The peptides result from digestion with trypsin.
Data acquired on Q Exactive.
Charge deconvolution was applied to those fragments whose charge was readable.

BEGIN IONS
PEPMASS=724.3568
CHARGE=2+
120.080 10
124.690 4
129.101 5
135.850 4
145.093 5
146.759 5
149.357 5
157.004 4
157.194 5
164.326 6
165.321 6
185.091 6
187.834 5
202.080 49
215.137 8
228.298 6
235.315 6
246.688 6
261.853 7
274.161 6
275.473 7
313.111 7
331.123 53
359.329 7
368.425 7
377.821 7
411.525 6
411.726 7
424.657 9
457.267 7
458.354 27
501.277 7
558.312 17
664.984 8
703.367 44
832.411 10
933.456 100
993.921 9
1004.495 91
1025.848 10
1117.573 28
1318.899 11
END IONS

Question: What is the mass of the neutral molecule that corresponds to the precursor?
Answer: Mass (neutral) 1446.699 Da, computed as (m/z − 1.00728) × 2.

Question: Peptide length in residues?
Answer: Its length is 13 residues.

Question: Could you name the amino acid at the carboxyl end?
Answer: Arginine, i.e. R.

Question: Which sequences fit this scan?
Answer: NSELATELENATR (prob. 0.99)

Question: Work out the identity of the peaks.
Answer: b2 (202.080), b3-H2O (313.111), b3 (331.123), y6 (703.367), y7 (832.411), y8 (933.456), y9 (1004.495), y10 (1117.573)

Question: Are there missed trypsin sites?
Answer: The peptide contains none.

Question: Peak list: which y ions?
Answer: y6, y7, y8, y9 and y10.